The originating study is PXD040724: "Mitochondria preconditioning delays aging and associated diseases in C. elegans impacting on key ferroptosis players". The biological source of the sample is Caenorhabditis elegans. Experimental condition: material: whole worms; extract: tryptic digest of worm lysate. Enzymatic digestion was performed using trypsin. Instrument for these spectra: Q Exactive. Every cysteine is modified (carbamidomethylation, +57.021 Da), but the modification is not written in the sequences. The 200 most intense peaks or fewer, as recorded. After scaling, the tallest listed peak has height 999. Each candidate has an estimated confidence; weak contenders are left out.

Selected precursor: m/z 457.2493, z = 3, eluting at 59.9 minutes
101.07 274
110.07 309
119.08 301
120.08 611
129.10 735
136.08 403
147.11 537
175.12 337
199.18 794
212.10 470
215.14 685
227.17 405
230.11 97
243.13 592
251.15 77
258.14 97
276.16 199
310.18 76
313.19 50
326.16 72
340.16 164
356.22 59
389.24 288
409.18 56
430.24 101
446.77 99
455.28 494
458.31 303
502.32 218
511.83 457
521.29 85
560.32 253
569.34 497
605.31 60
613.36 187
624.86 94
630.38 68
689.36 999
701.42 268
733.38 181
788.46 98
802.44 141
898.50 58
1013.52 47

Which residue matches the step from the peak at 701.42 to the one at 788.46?
The spacing comes out at 87.04. That corresponds to serine (S), residue mass 87.03.

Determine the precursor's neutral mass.
1368.726 Da, from (m/z − 1.00728) × 3.

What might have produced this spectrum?
LEPNQSAQILEK
Probability: 99%
Alternatives: nothing close

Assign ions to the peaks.
immonium Q 101.07; y1-H2O 129.10; y1 147.11; a2 215.14; b2 243.13; y2-H2O 258.14; y2 276.16; internal-AQI 313.19; internal-PNQ 340.16; internal-ILE 356.22; y3 389.24; y4 502.32; y5-NH3 613.36; y5 630.38; y6 701.42; y7 788.46; y8-H2O 898.50; y9-NH3 1013.52

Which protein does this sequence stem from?
Up-regulated in Daf-2 domain-containing protein (pud-2.1, G5EBF3), residues 47 to 58.